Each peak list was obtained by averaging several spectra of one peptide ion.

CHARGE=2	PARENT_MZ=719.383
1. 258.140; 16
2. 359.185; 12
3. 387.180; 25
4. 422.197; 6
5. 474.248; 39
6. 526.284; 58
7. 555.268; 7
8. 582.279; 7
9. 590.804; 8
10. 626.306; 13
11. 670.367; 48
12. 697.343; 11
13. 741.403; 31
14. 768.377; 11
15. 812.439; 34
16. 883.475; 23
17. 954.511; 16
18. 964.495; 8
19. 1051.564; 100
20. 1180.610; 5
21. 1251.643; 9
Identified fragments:
474.248,y4
670.367,y6 +PV
741.403,y7 +A
812.439,y8 +A
883.475,y9 +A
954.511,y10 +A
1051.564,y11 +P
526.284,y11++
1180.610,y12 +E
590.804,y12++
1251.643,y13 +A
258.140,b3 +SVA
387.180,b4 +E
555.268,b6 +PA
626.306,b7 +A
697.343,b8 +A
768.377,b9 +A
964.495,b11 +PV
359.185,y3-H2O
Likeliest peptide: SVAEPAAAAPVPETK (prob. 99%)
Share of listed intensity explained: 97%
Residues the ladder does not order: S1-V2, P10-V11, P12-K15

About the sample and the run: Species of origin: Zea mays. Ion dissociation was performed by CID.